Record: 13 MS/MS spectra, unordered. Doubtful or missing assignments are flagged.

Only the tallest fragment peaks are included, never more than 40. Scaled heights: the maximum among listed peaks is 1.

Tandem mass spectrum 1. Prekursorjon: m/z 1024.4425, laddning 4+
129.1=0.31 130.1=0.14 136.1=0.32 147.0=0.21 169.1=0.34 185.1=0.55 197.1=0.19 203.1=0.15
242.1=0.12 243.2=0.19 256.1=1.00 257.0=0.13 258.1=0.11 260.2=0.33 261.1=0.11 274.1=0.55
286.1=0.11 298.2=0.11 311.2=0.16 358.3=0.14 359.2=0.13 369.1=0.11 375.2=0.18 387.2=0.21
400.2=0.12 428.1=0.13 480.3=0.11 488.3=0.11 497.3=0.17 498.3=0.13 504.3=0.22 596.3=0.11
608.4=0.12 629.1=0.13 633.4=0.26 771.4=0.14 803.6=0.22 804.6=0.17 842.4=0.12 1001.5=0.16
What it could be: not identified

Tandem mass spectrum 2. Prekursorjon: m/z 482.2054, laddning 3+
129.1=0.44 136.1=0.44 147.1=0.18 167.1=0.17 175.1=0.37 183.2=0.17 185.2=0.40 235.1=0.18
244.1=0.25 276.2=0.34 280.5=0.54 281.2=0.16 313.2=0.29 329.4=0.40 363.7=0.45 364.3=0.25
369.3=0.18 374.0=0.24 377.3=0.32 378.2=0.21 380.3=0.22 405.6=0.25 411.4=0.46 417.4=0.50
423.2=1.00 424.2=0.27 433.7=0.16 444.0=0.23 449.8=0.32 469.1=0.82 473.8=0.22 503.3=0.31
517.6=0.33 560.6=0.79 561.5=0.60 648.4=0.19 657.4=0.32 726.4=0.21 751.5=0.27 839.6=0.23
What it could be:
- KDS(+79.97)PIS(+79.97)PHFTR [0.99]
PTMs: phosphorylation on S3 and phosphorylation on S6; Theoretical neutral mass: 1443.5949 Da; Organism: Mus musculus
Peaks accounted for: y1+ 175.1, b2+ 244.1, y2+ 276.2, y5++ 329.4, y6-H3PO4++ 363.7, y3+ 423.2, y3+ isotope 424.2, prec-H3PO4+++ 449.8, y7++ or y8-H3PO4++ 469.1, y8++ 517.6, y5+ 657.4, y6-H3PO4+ 726.4

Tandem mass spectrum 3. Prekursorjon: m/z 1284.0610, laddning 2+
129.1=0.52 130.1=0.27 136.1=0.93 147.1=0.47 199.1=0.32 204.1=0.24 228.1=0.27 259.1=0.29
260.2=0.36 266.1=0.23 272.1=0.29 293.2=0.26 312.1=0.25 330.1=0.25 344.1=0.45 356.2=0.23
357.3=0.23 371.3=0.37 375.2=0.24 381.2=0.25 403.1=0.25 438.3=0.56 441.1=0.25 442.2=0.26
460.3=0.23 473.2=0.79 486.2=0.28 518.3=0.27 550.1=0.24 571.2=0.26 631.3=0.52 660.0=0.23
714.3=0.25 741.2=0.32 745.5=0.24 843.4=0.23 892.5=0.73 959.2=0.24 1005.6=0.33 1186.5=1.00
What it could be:
- SKDEEADS(+79.97)DNYEVLFNLEELK [0.50]
- S(+79.97)KDEEADSDNYEVLFNLEELK [0.45]
- SKDEEADSDNY(+79.97)EVLFNLEELK [0.05]
Organism: Mus musculus
Peaks accounted for for the leading candidate: y1-H2O+ 129.1, imm(Y) 136.1, y1+ 147.1, b2-NH3+ 199.1, y2+ 260.2, b4-H2O+ 442.2, b4+ 460.3, y4+ 518.3, b5-H2O+ 571.2, y5+ 631.3, y6+ 745.5, y7+ 892.5, b9-H3PO4+ 959.2, y8+ 1005.6

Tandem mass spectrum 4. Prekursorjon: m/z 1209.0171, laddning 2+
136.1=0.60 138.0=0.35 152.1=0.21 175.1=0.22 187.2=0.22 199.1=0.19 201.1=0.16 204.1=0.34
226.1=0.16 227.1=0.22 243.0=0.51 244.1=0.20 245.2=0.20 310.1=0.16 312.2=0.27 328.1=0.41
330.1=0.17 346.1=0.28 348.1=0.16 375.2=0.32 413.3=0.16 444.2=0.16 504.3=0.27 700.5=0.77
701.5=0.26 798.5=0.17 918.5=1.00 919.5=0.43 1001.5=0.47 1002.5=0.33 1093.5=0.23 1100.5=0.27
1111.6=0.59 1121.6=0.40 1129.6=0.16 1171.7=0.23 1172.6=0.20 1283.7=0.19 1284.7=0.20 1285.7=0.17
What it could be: unknown

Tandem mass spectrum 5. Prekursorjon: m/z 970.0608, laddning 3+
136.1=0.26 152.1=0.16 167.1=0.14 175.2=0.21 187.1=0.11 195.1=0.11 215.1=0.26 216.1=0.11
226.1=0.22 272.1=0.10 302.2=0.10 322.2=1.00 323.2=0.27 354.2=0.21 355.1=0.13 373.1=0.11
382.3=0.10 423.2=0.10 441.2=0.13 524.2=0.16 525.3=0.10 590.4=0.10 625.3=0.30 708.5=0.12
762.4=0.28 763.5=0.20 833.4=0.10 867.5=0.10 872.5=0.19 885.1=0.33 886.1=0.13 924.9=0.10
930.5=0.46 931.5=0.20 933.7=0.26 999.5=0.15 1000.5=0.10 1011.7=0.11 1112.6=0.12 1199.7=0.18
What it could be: unassigned

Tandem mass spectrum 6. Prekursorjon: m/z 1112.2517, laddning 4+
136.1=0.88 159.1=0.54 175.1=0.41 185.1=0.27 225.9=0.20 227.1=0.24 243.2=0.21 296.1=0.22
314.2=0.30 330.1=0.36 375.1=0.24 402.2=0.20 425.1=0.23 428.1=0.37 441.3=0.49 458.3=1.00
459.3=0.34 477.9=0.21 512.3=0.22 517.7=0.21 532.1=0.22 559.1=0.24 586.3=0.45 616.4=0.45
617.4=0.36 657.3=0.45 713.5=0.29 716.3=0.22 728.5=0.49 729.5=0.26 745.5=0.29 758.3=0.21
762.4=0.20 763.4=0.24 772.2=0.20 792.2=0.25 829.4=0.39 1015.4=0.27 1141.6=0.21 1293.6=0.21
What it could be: unassigned

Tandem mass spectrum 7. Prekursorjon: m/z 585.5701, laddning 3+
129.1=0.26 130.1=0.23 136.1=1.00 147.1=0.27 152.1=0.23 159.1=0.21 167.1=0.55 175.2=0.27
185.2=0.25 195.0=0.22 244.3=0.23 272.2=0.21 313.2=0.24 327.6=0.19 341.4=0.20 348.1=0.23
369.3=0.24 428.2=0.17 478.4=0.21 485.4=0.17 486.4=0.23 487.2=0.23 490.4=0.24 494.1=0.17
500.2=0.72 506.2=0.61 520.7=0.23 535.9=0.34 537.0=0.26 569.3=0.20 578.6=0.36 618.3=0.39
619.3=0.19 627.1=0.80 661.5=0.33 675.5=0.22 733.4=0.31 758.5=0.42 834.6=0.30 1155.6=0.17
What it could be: no confident match

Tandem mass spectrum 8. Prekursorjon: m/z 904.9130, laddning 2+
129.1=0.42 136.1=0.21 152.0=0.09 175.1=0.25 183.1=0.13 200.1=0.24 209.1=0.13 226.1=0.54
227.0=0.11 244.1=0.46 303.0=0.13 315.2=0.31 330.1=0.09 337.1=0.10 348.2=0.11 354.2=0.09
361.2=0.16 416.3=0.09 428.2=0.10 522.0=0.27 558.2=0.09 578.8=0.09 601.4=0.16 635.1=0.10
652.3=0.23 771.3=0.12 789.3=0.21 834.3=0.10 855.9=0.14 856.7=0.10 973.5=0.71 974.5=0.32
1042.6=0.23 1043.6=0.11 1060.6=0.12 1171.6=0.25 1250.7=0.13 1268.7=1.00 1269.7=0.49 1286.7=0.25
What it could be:
- AQDKPES(+79.97)PSGSTQIQR [0.95]
PTMs: phosphorylation on S7; Theoretical neutral mass: 1807.8102 Da; Organism: Mus musculus
Peaks accounted for: y1+ 175.1, b2-NH3+ 183.1, b2+ 200.1, y2+ 303.0, b3+ 315.2, y3+ 416.3, y10-H3PO4++ or b5-H2O+ 522.0, y12-H3PO4++ or y11++ 635.1, b6-NH3+ 652.3, y7-H2O+ 771.3, y7+ 789.3, prec-H3PO4++ 855.9, y9+ 973.5, y9+ isotope 974.5, y10-H3PO4+ 1042.6, y10-H3PO4+ isotope 1043.6, y11-H3PO4+ 1171.6, y12-H3PO4+ 1268.7

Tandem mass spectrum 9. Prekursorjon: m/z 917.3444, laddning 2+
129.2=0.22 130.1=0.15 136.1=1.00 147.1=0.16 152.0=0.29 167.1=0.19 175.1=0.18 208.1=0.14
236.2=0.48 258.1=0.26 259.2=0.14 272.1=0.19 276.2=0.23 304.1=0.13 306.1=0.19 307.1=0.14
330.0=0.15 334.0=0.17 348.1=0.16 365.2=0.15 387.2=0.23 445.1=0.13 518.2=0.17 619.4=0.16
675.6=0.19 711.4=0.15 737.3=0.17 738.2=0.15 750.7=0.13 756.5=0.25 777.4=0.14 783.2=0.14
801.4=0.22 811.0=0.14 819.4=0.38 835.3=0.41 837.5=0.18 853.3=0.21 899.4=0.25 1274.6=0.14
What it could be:
- S(+79.97)PS(+79.97)ESAEETHTLEEK [0.60]
- S(+79.97)PSES(+79.97)AEETHTLEEK [0.20]
- S(+79.97)PSESAEET(+79.97)HTLEEK [0.15]
Organism: Mus musculus
Peaks accounted for for the leading candidate: y1-H2O+ 129.2, y1+ 147.1, b2-H3PO4+ 167.1, y2-H2O+ 258.1, y2+ 276.2, b3-H3PO4+ 334.0, y3-H2O+ 387.2, y4+ 518.2, y5+ 619.4, y6+ 756.5, b14-H2O++ 835.3

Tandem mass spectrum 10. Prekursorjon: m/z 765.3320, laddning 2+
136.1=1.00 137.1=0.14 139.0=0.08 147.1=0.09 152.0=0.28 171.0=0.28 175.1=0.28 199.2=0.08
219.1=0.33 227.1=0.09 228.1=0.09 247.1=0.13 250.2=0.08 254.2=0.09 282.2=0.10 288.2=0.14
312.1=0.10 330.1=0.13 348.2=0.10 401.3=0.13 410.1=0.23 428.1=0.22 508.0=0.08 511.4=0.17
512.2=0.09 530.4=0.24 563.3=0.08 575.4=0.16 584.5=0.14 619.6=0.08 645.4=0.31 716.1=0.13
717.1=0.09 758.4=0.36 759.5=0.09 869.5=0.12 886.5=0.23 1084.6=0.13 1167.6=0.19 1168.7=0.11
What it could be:
- DMTS(+79.97)EQLDEILR [0.80]
- DMT(+79.97)SEQLDEILR [0.15]
Organism: Mus musculus
Peaks accounted for for the leading candidate: y1+ 175.1, a2+ 219.1, b2+ 247.1, y2+ 288.2, b3-H2O+ 330.1, b3+ 348.2, y3+ 401.3, y4+ 530.4, y5+ 645.4, y6+ 758.4, y6+ isotope 759.5, y7-NH3+ 869.5, y7+ 886.5, y9-H3PO4+ 1084.6

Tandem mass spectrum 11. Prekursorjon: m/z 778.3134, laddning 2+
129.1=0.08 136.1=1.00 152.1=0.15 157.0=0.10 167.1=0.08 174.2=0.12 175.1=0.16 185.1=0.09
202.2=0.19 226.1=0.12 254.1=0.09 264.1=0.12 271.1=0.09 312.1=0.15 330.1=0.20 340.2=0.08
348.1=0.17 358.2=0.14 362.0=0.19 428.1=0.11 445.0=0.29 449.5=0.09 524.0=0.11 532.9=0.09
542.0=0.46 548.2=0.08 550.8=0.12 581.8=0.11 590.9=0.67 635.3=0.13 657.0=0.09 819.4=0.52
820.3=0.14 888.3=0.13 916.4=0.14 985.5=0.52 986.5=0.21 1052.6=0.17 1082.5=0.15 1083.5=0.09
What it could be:
- NSSSPPS(+79.97)PSSMNQR [0.95]
PTMs: phosphorylation on S7; Theoretical neutral mass: 1554.6134 Da; Organism: Mus musculus
Peaks accounted for: a2+ 174.2, y1+ 175.1, b2-NH3+ 185.1, b2+ 202.2, b3-H2O+ 271.1, a4+ 348.1, b4-H2O+ 358.2, y10-H3PO4++ or y9++ 542.0, y4+ 548.2, y10++ 590.9, y5+ 635.3, y7+ 819.4, y7+ isotope 820.3, y8-H3PO4+ 888.3, y9-H3PO4+ 985.5, y10-H3PO4+ 1082.5

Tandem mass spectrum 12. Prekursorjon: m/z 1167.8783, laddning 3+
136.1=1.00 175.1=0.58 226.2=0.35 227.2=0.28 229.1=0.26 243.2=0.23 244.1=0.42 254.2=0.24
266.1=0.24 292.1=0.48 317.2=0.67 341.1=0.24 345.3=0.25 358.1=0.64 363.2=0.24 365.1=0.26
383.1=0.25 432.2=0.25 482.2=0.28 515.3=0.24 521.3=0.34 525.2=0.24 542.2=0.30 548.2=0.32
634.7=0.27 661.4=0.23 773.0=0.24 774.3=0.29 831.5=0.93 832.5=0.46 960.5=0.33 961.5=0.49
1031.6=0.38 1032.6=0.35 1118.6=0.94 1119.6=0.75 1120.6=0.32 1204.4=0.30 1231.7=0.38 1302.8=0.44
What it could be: no reliable match

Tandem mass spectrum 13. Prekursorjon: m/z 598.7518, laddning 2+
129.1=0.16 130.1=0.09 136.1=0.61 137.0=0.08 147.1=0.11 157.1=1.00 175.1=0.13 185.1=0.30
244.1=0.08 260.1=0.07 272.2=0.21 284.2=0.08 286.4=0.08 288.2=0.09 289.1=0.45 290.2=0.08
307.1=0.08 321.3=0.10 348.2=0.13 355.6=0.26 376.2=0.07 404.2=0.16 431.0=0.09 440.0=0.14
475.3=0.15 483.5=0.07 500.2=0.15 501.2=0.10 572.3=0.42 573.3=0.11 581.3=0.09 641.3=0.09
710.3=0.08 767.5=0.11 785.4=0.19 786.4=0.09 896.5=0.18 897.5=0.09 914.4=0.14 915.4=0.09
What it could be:
- AIEGSS(+79.97)PADNR [0.90]
- AIEGS(+79.97)SPADNR [0.05]
PTMs: phosphorylation on S6; Theoretical neutral mass: 1195.4870 Da; Organism: Mus musculus
Peaks accounted for for the leading candidate: a2+ or y1-H2O+ 157.1, y1+ 175.1, b2+ 185.1, y2-NH3+ 272.2, y2+ 289.1, y6-H3PO4++ 321.3, y3+ 404.2, y4+ 475.3, y5+ 572.3, y5+ isotope 573.3, y6-H3PO4+ 641.3, y8-H3PO4+ 785.4, y8-H3PO4+ isotope 786.4, y9-H3PO4+ 914.4, y9-H3PO4+ isotope 915.4

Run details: Sample: Mus musculus. Spectra from Orbitrap Fusion Lumos. MS2 resolution: low (0.5 m/z tolerance).